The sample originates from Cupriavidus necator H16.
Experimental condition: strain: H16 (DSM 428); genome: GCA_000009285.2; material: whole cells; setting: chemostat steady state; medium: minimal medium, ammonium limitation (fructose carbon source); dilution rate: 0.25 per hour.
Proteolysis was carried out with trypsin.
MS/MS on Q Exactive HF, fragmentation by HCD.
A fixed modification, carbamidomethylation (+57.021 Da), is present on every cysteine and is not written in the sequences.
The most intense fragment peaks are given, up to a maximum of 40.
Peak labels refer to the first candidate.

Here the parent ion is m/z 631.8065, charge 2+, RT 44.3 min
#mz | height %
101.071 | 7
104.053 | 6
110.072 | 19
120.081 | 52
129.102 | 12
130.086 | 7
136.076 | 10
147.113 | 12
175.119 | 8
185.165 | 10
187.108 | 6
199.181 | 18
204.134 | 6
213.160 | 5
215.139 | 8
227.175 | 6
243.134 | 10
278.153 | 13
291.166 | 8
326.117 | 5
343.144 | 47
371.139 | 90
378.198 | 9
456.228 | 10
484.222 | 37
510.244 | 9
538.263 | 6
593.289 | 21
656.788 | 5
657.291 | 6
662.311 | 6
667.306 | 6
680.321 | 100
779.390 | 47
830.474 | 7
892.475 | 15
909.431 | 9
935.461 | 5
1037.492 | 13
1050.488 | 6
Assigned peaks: y1+ 147.113; y2+ 204.134; y3+ 291.166; y4+ 378.198; y7+ 593.289; y8+ 680.321; y9+ 779.390; y10+ 892.475; b3+ 371.139; b4+ 484.222; y1-H2O+ 129.102; y1-NH3+ 130.086; y2-NH3+ 187.108; y8-H2O+ 662.311; a3+ 343.144; a4+ 456.228; int LV-CO 185.165; int IL-CO 199.181; int LV 213.160; int IL 227.175
First choice: CN[Ammonia-loss]ILVSGGTSSGK (prob. 75%)
Neutral mass: 1261.598 Da